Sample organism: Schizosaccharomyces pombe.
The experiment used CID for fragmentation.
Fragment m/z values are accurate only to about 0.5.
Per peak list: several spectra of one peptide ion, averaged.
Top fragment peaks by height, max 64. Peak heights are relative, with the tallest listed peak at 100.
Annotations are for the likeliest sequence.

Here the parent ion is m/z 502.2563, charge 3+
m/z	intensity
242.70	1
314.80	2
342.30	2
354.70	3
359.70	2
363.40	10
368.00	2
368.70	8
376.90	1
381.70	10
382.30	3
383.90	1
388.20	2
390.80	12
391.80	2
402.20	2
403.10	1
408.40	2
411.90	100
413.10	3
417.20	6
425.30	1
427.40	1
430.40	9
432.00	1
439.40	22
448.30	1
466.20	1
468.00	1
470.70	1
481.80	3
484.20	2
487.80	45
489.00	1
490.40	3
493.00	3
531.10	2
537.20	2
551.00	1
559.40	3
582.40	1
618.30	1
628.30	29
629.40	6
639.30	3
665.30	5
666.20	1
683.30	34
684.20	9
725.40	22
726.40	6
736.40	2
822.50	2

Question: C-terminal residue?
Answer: R = arginine.

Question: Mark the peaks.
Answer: y7 2+ 411.90; b9 2+ 487.80; b6 683.30; y5 628.30; b8 2+ 439.40; y6 725.40; b7 2+ 390.80; b7-H2O 2+ 381.70; y6 2+ 363.40; b6 isotope 684.20; b8-H2O 2+ 430.40; y5 isotope 629.40; y6 isotope 726.40; b6-H2O 665.30; y10 2+ 559.40; b6 2+ 342.30; y7 822.50; y5 2+ 314.80; b6-H2O isotope 666.20

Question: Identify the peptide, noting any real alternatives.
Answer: YSHPPTPPPEQVR 0.99

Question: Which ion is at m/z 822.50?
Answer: What appears at m/z 822.50 is y7, namely the last 7 residues (PPPEQVR), charge 1+.

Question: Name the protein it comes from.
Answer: Glutathione S-transferase 3 (gst3, Q9P6M1), residues 227 to 239.